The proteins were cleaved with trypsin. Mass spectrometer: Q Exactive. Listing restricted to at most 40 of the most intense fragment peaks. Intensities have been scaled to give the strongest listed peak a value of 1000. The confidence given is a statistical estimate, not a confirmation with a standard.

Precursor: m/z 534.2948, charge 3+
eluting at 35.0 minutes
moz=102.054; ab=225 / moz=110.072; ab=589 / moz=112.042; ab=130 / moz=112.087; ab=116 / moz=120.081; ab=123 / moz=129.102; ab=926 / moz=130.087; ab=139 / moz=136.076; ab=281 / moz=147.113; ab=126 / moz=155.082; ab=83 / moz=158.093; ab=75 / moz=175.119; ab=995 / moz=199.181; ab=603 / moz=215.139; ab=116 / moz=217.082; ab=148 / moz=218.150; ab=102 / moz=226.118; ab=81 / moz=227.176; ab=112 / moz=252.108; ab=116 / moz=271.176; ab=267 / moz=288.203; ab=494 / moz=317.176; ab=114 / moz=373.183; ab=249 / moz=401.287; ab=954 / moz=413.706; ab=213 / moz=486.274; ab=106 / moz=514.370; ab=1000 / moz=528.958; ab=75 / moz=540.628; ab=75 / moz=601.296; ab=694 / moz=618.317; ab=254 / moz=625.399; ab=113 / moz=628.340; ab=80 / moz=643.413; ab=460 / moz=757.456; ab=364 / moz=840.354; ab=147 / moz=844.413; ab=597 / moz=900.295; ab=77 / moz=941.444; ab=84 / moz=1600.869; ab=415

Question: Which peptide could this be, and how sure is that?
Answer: TDRLDKDNELILR (secure, 99%)

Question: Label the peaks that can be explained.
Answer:
| m/z | ion |
|---|---|
| 175.119 | y1 |
| 288.203 | y2 |
| 401.287 | y3 |
| 514.370 | y4 |
| 643.413 | y5 |
| 757.456 | y6 |
| 217.082 | b2 |
| 373.183 | b3 |
| 601.296 | b5 |
| 844.413 | b7 |
| 158.093 | y1-NH3 |
| 271.176 | y2-NH3 |
| 625.399 | y5-H2O |
| 413.706 | b7-H2O²⁺ |
| 1600.869 | p |
| 199.181 | int(LI-CO) |
| 227.176 | int(LI) |
| 102.054 | imm E |
| 112.087 | imm R-NH3 |